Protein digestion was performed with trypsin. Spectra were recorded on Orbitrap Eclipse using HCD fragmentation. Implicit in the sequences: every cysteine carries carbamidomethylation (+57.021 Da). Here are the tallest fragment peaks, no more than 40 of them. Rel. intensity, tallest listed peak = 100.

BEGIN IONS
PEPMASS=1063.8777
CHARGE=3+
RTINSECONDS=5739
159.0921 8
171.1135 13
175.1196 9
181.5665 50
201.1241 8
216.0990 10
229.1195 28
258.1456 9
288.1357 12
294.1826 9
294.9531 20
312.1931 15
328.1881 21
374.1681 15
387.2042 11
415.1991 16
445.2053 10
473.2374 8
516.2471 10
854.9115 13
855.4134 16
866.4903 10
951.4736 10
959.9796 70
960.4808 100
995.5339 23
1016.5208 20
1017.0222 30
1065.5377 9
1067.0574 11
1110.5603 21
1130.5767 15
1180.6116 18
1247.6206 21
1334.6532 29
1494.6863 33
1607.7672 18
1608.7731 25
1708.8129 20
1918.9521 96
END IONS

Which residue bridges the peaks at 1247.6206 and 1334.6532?
Difference 87.0326, in line with serine (S) (residue mass 87.0320).

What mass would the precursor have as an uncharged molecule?
3188.611 Da; that is (m/z − 1.00728) times 3.

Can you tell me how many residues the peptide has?
The peptide has 27 residues.

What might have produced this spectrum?
VASSQATWVEVLPLTLCSHDENFK[+42.0106]FLR [99%]

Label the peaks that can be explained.
m/z 159.0921: immonium W
m/z 171.1135: b2
m/z 175.1196: y1
m/z 201.1241: internal-VE-CO
m/z 216.0990: internal-SQ
m/z 229.1195: internal-VE
m/z 258.1456: b3
m/z 288.1357: internal-TW
m/z 294.1826: internal-PLT-H2O
m/z 312.1931: internal-PLT
m/z 328.1881: internal-VEV
m/z 374.1681: internal-ASSQ
m/z 387.2042: internal-TWV
m/z 415.1991: internal-WVE
m/z 473.2374: b5
m/z 516.2471: internal-TWVE
m/z 854.9115: y13²⁺
m/z 855.4134: y13²⁺ 13C
m/z 866.4903: y6
m/z 951.4736: y15-NH3²⁺
m/z 959.9796: y15²⁺
m/z 960.4808: y15²⁺ 13C
m/z 995.5339: y7
m/z 1016.5208: y16²⁺
m/z 1017.0222: y16²⁺ 13C
m/z 1110.5603: y8
m/z 1130.5767: y18²⁺
m/z 1247.6206: y9
m/z 1334.6532: y10
m/z 1494.6863: y11
m/z 1607.7672: y12
m/z 1608.7731: y12 13C
m/z 1708.8129: y13
m/z 1918.9521: y15